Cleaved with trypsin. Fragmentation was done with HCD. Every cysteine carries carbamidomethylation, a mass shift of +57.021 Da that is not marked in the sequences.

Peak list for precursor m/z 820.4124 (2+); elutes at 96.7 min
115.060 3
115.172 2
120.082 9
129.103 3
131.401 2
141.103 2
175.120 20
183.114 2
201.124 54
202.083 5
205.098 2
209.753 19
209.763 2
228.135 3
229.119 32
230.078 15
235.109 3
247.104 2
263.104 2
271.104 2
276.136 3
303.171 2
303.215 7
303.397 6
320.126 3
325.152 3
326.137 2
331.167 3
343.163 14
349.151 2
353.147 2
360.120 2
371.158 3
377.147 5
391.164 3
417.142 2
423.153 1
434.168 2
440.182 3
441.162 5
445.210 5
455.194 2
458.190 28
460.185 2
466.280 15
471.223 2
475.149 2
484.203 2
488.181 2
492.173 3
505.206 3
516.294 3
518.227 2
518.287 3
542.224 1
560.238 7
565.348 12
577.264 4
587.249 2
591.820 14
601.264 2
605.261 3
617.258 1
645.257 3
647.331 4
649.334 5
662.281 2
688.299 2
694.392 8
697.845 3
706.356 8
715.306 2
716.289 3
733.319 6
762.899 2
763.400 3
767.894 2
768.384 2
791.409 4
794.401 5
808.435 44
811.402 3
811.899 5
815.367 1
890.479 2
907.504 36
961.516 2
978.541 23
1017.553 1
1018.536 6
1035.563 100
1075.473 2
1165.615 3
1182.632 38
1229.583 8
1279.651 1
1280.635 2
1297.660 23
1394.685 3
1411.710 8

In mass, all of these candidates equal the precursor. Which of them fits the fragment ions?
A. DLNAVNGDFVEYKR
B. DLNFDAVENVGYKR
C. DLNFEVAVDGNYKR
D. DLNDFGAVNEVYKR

Candidate D.

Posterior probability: 0.99
Assigned peaks:
- F immonium, 120.082
- y1, 175.120
- a2, 201.124
- internal ND-CO, 202.083
- internal FG, 205.098
- internal LN, 228.135
- b2, 229.119
- internal ND, 230.078
- internal DF-CO, 235.109
- internal DF, 263.104
- internal FGA, 276.136
- y2, 303.215
- internal DFG, 320.126
- b3-H2O, 325.152
- b3-NH3, 326.137
- b3, 343.163
- internal NDF, 377.147
- internal DFGA, 391.164
- internal NDFG, 434.168
- b4-H2O, 440.182
- b4-NH3, 441.162
- b4, 458.190
- y3, 466.280
- y9(2+), 518.287
- y4, 565.348
- a5, 577.264
- b5-H2O, 587.249
- y10(2+), 591.820
- b5, 605.261
- b6-NH3, 645.257
- y11(2+), 649.334
- b6, 662.281
- y5, 694.392
- y12-NH3(2+), 697.845
- y12(2+), 706.356
- b7-H2O, 715.306
- b7-NH3, 716.289
- b7, 733.319
- y13(2+), 762.899
- y13(2+) 13C, 763.400
- y6-NH3, 791.409
- y6, 808.435
- prec-H2O(2+), 811.402
- prec-NH3(2+), 811.899
- b8-NH3, 815.367
- y7-NH3, 890.479
- y7, 907.504
- y8-NH3, 961.516
- y8, 978.541
- y9-H2O, 1017.553
- y9-NH3, 1018.536
- y9, 1035.563
- b10, 1075.473
- y10-NH3, 1165.615
- y10, 1182.632
- y11-H2O, 1279.651
- y11-NH3, 1280.635
- y11, 1297.660
- y12-NH3, 1394.685
- y12, 1411.710